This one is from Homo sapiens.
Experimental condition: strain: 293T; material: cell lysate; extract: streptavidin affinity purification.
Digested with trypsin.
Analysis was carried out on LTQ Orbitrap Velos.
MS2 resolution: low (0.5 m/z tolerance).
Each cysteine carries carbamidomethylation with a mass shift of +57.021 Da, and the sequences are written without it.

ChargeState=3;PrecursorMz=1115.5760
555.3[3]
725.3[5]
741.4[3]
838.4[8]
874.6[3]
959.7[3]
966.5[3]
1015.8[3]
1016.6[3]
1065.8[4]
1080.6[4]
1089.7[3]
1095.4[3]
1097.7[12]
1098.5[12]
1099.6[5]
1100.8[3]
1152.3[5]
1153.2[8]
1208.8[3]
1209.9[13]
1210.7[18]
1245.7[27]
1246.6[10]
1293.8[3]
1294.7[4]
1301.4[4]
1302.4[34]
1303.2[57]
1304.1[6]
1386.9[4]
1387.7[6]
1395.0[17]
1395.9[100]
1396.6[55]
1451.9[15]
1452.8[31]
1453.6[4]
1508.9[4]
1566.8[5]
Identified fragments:
mz,ion
874.6,y14^2
959.7,y16^2
1065.8,y18^2
1209.9,y21^2
1245.7,y22^2
1302.4,y23^2
1395.9,y24^2
1451.9,y25^2
1508.9,y26^2
555.3,b5
741.4,b6
1293.8,y23-H2O^2
1386.9,y24-H2O^2
838.4,b7-NH3
1395.0,b24-H2O^2
Rank 1: VNDLLWNADSSVLAVWLEDLQR(+10.01)EESSIPK(+8.01)
Reliability: good
Modifications: a heavy SILAC label on R22 and a heavy SILAC label on K29
Elemental formula: C136[13C]12H232N32[15N]6O49
Explained intensity: 47%
Protein match: Elongator complex protein 1 (ELP1, O95163)
Position in protein: 289-317